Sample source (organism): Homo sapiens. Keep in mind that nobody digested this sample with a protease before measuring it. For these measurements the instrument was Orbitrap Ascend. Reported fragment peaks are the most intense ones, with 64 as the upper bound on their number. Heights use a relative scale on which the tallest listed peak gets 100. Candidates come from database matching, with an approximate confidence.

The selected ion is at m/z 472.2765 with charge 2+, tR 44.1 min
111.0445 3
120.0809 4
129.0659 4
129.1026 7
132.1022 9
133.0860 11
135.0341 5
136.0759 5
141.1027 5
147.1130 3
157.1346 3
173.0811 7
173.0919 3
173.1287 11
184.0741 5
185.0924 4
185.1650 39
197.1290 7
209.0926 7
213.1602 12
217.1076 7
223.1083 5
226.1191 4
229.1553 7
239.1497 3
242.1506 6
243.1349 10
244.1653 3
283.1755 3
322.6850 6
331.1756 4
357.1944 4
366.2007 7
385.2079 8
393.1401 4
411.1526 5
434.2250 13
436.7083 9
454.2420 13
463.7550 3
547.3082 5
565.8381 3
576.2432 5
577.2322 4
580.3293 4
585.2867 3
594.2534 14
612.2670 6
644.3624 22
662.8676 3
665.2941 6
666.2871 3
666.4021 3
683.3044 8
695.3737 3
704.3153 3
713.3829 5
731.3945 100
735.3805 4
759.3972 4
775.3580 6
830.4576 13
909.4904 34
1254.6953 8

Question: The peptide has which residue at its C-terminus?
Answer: K (lysine).

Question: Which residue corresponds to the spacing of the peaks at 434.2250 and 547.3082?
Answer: The separation is 113.0832, consistent with leucine or isoleucine (L/I) at residue mass 113.0841.

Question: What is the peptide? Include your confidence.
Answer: {"LVSPITGEK": "95%"}

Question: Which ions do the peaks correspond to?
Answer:
731.3945,y7
185.1650,a2
644.3624,y6
434.2250,y4
830.4576,y8
213.1602,b2
366.2007,y7^2+
129.1026,y1-H2O
322.6850,y6^2+
547.3082,y5
713.3829,y7-H2O
185.0924,int SP
357.1944,y7-H2O^2+
147.1130,y1

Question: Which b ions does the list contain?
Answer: b2.

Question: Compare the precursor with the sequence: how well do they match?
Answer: The computed m/z is 472.2766; the error is therefore -0.2 ppm.